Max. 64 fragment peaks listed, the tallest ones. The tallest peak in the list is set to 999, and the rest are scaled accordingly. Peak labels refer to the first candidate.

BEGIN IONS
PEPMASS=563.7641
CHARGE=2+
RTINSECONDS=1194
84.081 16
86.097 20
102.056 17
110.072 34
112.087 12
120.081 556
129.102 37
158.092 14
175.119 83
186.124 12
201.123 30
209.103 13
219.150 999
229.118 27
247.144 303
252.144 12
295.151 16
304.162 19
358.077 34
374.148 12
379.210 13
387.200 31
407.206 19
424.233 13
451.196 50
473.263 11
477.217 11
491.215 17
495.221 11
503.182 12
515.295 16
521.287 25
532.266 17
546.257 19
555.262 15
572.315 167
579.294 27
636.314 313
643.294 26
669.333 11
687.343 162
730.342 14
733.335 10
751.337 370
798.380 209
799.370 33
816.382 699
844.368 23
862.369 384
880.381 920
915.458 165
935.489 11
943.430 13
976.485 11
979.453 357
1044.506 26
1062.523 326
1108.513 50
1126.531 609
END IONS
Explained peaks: 84.081 -> Imm-K-17, 102.056 -> Imm-E, 112.087 -> Imm-R-17, 120.081 -> Imm-F, 158.092 -> y1-17, 175.119 -> y1, 186.124 -> internal GK, 201.123 -> internal VE-28, 219.150 -> a2, 229.118 -> internal VE, 247.144 -> b2, 304.162 -> y2, 387.200 -> y3-64, 451.196 -> y3, 491.215 -> b4, 515.295 -> y4-64, 572.315 -> y5-64, 579.294 -> y4, 636.314 -> y5, 687.343 -> y6-64, 733.335 -> y6-18, 751.337 -> y6, 816.382 -> y7-64, 862.369 -> y7-18, 880.381 -> y7, 915.458 -> y8-64, 979.453 -> y8
Candidate sequences:
1) FVEDGKM(+15.99)ER	0.99
Precursor mass error: +1.1 ppm
Explained intensity: 77%
Backbone bonds with an ion: 8 of 8
Residues the ladder does not order: none

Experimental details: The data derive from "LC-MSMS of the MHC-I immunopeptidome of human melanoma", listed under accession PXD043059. The material is from Homo sapiens. Experimental condition: extract: MHC class I immunoprecipitated peptides. Note that the peptides were measured with no protease digestion. Acquired on orbitrap.